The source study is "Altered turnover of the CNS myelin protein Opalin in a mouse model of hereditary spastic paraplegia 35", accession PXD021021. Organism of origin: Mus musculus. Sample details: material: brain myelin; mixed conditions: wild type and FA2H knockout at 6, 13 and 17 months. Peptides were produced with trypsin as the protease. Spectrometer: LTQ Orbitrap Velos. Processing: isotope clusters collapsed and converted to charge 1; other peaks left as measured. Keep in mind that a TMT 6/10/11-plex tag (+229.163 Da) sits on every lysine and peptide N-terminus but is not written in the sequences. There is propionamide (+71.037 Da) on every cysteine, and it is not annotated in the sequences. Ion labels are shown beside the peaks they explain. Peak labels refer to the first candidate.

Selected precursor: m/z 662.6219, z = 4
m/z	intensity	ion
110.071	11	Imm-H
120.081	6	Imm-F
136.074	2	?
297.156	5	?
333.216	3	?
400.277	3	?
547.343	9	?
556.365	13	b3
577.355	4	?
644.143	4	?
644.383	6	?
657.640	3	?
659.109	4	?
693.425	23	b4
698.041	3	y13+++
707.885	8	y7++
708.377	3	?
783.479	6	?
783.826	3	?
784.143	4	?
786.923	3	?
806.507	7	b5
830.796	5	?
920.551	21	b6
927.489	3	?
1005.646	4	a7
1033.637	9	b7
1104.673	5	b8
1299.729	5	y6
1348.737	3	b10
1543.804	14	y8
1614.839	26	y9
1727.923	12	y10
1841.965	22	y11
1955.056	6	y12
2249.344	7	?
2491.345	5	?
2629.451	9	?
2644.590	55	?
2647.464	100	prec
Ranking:
#1 QVVHLNLAEDCMNKFK - near certain, 99%
Molecular formula: C109[13C]12H198N27[15N]3O31S2 | Error: -0.4 ppm | Share of listed intensity explained: 67% | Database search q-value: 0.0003 | Taxon: Mus musculus | Observed mass: 2646.458 Da